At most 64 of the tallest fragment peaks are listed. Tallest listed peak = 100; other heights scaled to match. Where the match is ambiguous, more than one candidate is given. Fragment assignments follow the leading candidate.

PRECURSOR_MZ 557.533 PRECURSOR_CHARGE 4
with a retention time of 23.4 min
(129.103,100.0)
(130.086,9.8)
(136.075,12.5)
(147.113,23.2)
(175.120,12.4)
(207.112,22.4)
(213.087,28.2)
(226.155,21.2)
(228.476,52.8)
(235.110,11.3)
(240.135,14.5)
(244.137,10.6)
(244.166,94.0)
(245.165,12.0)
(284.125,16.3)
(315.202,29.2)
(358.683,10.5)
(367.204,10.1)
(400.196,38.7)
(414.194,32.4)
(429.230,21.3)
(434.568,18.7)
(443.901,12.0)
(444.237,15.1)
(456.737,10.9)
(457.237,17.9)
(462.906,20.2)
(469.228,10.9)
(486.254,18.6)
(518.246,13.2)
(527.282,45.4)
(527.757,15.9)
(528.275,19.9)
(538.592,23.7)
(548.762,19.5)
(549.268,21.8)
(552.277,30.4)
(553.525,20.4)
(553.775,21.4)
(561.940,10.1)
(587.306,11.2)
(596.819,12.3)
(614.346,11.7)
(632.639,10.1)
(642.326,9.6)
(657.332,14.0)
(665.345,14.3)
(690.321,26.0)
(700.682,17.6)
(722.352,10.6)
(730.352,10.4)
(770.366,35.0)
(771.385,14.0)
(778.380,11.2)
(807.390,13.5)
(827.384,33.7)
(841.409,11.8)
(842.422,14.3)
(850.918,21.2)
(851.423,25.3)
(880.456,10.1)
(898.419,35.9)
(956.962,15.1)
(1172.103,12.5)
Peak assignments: 147.113 [y1], 244.166 [y2], 315.202 [y3], 527.282 [y5], 770.366 [y8], 841.409 [y9], 898.419 [y10], 518.246 [y11^2], 553.775 [y12^2], 807.390 [y16^2], 538.592 [y16^3], 657.332 [y19^3], 486.254 [b4], 614.346 [b5], 596.819 [b10^2], 665.345 [b11^2], 443.901 [b11^3], 462.906 [b12^3], 850.918 [b16^2], 956.962 [b18^2], 129.103 [y1-H2O], 130.086 [y1-NH3], 226.155 [y2-H2O], 730.352 [y15-NH3^2], 240.135 [b2-H2O], 469.228 [b4-NH3], 367.204 [b6-H2O^2], 842.422 [b16-NH3^2], 213.087 [PD internal], 284.125 [GEP internal], 444.237 [b11^3 M+1], 851.423 [b16^2 M+1]
Best candidate: KELDKHQLEAHGAGGEPDAPK (very high)
Modified residues: none
Theoretical neutral mass: 2226.1029 Da
Matched intensity: 56%
Bonds covered: 12 of 20
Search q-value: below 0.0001
Observed mass: 2226.103 Da
Residues the ladder does not order: K1-E2, L3-D4, H6-E9, G14-E16, P17-D18

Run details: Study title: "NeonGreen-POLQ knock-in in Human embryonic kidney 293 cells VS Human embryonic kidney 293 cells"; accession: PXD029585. This one is from Homo sapiens. Experimental condition: strain: HEK-293T; material: nuclear extract; extract: mNeonGreen-Trap immunoprecipitation. Proteolytic enzyme: trypsin. The fragmentation method was HCD, and the measurements were made on Orbitrap Exploris 480.